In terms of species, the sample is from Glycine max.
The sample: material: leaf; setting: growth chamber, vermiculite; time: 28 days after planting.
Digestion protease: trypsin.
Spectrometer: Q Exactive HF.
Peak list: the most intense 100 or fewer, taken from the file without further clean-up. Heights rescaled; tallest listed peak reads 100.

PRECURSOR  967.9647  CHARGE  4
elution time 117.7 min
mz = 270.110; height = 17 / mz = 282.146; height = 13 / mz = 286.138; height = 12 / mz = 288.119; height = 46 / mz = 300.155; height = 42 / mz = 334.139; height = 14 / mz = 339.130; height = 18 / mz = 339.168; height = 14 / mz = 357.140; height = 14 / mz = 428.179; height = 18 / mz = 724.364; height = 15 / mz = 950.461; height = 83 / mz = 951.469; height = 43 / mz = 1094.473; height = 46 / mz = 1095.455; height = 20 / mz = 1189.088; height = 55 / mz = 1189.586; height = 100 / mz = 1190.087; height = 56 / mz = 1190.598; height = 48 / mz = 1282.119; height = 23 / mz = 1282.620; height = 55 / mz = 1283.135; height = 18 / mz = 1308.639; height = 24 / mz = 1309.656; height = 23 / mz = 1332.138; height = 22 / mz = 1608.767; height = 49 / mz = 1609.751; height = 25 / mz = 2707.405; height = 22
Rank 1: VSAESASEFGELVADPTTNELLHYTEKPETFVSDR
Chance of being right: 0.60
Next best: none in contention
Measured neutral mass: 3867.830 Da
Ions assigned:
270.110 → internal SAE-H2O
282.146 → internal GEL-H2O
286.138 → internal VAD
288.119 → internal SAE
300.155 → internal GEL
334.139 → internal EFG
724.364 → y6
950.461 → y8
951.469 → y8+i
1094.473 → b11
1189.088 → y20^2
1189.586 → y10-H2O
1190.598 → y10-H2O+i
1282.119 → y22^2
1282.620 → y22^2+i
1308.639 → y11
1608.767 → y13